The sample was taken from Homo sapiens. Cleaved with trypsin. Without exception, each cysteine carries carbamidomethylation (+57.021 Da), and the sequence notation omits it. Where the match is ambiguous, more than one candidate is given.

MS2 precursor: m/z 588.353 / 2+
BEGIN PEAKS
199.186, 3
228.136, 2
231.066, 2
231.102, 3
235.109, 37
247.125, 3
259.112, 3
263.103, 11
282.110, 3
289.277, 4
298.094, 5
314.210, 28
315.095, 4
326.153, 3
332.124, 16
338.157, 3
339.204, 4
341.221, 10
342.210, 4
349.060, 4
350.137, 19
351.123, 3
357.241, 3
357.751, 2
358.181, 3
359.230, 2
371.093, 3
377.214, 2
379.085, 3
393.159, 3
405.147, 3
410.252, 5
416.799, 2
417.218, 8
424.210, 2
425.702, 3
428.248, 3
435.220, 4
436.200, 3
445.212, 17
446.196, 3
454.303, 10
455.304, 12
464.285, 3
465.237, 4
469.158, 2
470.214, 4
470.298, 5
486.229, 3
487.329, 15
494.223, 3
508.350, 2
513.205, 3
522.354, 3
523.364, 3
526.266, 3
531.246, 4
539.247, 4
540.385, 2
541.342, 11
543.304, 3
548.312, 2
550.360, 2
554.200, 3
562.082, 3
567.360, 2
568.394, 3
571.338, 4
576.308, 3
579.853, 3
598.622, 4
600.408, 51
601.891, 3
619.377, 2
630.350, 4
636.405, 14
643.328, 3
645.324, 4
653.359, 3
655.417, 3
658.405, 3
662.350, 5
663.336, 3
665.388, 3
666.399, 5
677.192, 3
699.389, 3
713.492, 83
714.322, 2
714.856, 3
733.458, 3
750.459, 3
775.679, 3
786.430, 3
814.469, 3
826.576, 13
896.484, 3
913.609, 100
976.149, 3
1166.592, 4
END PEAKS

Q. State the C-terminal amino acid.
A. K, that is, lysine.

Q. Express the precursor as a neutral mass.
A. Computed: 1174.691 Da. Method: (m/z − 1.00728) × 2.

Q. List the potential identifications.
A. DFSILINLIK, probability 0.99

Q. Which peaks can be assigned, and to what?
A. 228.14: int. IN | 235.11: a2 | 263.10: b2 | 314.21: int. SIL | 332.12: b3-H2O | 341.22: int. LIN | 350.14: b3 | 445.21: b4-H2O | 454.30: int. ILIN | 470.30: y4-NH3 | 487.33: y4 | 548.31: a5 | 576.31: b5 | 600.41: y5 | 713.49: y6 | 826.58: y7 | 913.61: y8

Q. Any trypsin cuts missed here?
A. It has none.

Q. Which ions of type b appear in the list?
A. b2, b3 and b5.

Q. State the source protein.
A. Fanconi anemia group D2 protein (FANCD2, Q9BXW9), residues 1274 to 1283.